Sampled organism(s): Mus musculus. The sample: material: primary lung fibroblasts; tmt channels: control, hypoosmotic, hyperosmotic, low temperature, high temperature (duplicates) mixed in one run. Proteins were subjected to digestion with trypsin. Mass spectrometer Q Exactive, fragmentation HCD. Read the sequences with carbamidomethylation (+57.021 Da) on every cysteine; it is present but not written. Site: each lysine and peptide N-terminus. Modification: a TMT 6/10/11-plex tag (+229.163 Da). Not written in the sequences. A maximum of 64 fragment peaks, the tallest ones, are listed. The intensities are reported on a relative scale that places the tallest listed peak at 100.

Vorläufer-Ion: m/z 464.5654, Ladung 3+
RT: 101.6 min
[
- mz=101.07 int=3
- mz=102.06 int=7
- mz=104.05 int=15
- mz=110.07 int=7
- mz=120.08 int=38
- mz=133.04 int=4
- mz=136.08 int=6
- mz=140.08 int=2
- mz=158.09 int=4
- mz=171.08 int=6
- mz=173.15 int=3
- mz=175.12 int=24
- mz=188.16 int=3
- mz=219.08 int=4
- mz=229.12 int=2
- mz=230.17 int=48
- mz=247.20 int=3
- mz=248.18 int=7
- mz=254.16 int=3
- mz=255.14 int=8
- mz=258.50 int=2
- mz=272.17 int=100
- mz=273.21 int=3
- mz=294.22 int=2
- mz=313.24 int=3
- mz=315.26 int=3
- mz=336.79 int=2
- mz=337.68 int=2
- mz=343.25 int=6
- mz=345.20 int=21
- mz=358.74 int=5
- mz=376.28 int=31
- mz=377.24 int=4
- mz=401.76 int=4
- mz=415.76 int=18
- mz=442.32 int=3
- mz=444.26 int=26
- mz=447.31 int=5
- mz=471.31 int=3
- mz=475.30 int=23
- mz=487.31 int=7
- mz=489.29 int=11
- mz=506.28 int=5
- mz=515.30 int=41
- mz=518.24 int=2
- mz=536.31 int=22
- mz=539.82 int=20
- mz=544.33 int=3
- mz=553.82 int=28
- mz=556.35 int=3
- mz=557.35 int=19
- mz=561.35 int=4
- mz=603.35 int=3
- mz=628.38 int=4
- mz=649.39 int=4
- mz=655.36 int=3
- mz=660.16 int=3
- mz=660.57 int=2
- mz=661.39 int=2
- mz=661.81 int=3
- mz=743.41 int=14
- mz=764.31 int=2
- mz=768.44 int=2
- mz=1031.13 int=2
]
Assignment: DVAIDMMDPR (confident, 99%)
Theoretical neutral mass: 1390.6788 Da; Precursor mass error: -3.2 ppm; Share of listed intensity explained: 47%; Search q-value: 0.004; Order not shown by the fragments: M7-D8
Matched peaks: y1 (175.12); y2 (272.17); y4 (518.24); y6 (764.31); b1 (345.20); b2 (444.26); b3 (515.30); b4 (628.38); b5 (743.41); y1-NH3 (158.09); y2-H2O (254.16); y2-NH3 (255.14); a3 (487.31); M immonium (104.05); whole tag (230.17)